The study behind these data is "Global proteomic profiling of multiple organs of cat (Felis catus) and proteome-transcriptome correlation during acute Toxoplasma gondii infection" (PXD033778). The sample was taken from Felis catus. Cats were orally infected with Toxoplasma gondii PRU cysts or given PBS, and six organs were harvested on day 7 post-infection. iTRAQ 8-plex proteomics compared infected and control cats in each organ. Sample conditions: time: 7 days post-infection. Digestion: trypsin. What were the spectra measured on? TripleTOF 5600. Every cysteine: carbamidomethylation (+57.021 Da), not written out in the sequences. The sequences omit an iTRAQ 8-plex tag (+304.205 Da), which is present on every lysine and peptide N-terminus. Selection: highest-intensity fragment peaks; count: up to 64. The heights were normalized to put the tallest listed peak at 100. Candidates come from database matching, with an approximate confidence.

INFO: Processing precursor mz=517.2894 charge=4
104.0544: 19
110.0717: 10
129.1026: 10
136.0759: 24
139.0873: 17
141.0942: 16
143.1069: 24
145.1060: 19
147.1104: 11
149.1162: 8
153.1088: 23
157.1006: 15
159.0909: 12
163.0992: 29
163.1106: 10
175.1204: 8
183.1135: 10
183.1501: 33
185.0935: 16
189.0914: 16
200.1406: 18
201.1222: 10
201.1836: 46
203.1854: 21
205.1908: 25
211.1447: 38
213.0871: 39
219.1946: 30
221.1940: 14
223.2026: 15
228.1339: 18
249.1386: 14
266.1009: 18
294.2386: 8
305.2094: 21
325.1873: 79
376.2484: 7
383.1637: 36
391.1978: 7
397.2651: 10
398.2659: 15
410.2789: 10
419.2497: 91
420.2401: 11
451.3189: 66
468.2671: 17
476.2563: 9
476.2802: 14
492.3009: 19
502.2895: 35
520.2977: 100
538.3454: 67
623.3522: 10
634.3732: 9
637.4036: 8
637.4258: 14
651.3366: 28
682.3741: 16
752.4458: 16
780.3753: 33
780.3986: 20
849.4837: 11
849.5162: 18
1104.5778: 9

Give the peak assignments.
b2 (520.2977) | b1 (419.2497) | y2 (538.3454) | y1 (451.3189) | b2-18 (502.2895) | b4 (780.3753) | b3 (651.3366) | tag ion (305.2094) | immonium M (104.0544) | a2 (492.3009) | y4 (752.4458) | y3 (637.4258) | y5 (849.4837) | a3 (623.3522) | b7 (1104.5778)

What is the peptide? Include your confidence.
NTMEPLNIPDVSK
Confidence in the match: very strong